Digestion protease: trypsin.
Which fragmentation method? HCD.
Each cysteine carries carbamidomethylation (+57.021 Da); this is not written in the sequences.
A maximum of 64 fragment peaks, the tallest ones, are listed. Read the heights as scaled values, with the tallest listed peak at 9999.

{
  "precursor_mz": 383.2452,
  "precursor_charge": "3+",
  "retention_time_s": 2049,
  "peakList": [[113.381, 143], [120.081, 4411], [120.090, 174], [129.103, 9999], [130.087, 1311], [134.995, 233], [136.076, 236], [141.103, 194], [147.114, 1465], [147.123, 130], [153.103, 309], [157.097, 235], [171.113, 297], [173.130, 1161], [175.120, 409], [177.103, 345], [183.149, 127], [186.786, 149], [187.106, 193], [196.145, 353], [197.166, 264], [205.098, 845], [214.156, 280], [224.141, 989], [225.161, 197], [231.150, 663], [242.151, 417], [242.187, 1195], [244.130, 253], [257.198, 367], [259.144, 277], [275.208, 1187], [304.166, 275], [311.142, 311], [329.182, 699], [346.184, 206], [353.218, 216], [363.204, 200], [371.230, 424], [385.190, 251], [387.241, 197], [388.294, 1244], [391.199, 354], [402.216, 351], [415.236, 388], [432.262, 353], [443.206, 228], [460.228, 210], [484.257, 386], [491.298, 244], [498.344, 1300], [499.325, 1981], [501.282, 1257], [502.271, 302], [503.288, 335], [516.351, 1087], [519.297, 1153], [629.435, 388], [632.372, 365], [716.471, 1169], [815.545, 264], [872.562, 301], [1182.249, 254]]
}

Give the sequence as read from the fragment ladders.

Taking the precursor at m/z 383.2452 with its charge of 3+, we get a neutral mass of 1146.714 Da.

Take water plus a proton (19.018) as the start and read the y series from the C-terminus:
y1 147.114: +128.096 = K
y2 275.208: +128.094 = K
y3 388.294: +113.086 = L/I
y4 516.351: +128.057 = Q
y5 629.435: +113.084 = L/I
y6 716.471: +87.036 = S
y7 815.545: +99.074 = V
y8 872.562: +57.017 = G
Difference between MH+ and the last y ion: 275.16 = tentatively F + K, order unknown

b series, read from the N-terminus, beginning at a proton (1.007):
b ion 432.262: +431.255 = a gap that this step does not resolve
b ion 519.297: +87.035 = S
b ion 632.372: +113.075 = L/I

These steps get as far as (275.16 Da)GVSLQLKK, leaving the gaps open. Read L as L or I.

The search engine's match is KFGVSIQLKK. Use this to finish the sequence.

- KF: calculated 275.163, observed 275.16
The whole peptide comes to 1146.712 Da, against 1146.714 measured.

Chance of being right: 99%
Ion assignments: imm. F at 120.08; y1-H2O at 129.10; y1-NH3 at 130.09; y1 at 147.11; int GV at 157.10; int FG-CO at 177.10; int FG at 205.10; int IQ-CO at 214.16; int IQ at 242.15; int LK at 242.19; int GVS at 244.13; y2-H2O at 257.20; b2-NH3 at 259.14; y2 at 275.21; int FGV at 304.17; int SIQ at 329.18; y3 at 388.29; int FGVS at 391.20; b4-NH3 at 415.24; b4 at 432.26; a5 at 491.30; y4-H2O at 498.34; y4-NH3 at 499.33; b5-H2O at 501.28; b5-NH3 at 502.27; y4 at 516.35; b5 at 519.30; y5 at 629.44; b6 at 632.37; y6 at 716.47; y7 at 815.55; y8 at 872.56